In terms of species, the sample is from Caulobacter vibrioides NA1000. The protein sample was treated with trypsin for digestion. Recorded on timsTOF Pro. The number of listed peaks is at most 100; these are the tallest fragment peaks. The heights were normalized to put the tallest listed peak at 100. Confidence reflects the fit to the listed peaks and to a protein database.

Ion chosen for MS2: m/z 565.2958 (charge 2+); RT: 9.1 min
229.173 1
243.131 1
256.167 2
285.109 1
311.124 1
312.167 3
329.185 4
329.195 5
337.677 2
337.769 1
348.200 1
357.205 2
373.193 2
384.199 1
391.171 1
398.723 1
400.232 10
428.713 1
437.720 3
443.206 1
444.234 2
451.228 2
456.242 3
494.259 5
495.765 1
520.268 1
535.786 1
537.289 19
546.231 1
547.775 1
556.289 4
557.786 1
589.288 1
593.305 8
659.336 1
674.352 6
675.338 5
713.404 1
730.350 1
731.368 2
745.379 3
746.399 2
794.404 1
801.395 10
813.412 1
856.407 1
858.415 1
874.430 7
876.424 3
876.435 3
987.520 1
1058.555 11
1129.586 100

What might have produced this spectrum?
AALEAHHAPGR
Estimated confidence: 99%

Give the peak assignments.
b3 (256.167); y3-NH3 (312.167); y3 (329.195); y6++ (337.677); y7++ (373.193); y4 (400.232); y8-H2O++ (428.713); y8++ (437.720); internal LEAH (451.228); b5 (456.242); y9++ (494.259); y5-NH3 (520.268); y5 (537.289); precursor-H2O++ (556.289); b6 (593.305); y6 (674.352); b7 (730.350); y7 (745.379); b8 (801.395); y8-H2O (856.407); y8 (874.430); y9 (987.520); y10 (1058.555); precursor (1129.586)

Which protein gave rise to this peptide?
Indole-3-glycerol phosphate synthase (trpC, B8GWP9), residues 43 to 53.

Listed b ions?
b3, b5, b6, b7 and b8.

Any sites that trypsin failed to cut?
It has none.